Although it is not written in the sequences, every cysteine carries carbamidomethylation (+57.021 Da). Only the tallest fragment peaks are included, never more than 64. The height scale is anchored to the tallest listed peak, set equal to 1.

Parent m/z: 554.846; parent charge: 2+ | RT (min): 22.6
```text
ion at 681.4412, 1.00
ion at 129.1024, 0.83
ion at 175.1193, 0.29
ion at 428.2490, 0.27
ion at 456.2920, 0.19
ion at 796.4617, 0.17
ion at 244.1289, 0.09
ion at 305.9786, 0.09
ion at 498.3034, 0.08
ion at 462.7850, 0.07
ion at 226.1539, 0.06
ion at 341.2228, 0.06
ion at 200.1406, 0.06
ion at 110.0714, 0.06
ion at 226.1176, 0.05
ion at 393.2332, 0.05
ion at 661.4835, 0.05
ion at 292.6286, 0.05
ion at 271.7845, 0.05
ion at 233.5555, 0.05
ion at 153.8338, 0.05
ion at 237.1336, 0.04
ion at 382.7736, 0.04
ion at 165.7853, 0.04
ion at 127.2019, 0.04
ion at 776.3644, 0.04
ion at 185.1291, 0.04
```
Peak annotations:
175.1193	y1
456.2920	y4
681.4412	y6
341.2228	y6^2
796.4617	y7
462.7850	y8^2
498.3034	y9^2
185.1291	b2
428.2490	b4
200.1406	int(AK)
226.1539	int(PK)
244.1289	int(KD)
Peptide call: LAKDPKPAIR (prob. 99%)
Elemental formula: C50H89N15O13 | Theoretical neutral mass: 1107.6764 Da | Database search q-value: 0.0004 | Species: Homo sapiens | Order not shown by the fragments: P5-K6, P7-I9

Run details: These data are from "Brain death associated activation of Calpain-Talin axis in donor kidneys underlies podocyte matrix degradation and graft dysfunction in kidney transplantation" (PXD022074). The sample was taken from Homo sapiens. The sample: run type: fraction series; material: kidney cortex biopsy, pooled; fraction: gel slice 13. Digested with trypsin. Measurements were performed with Q Exactive HF as the instrument.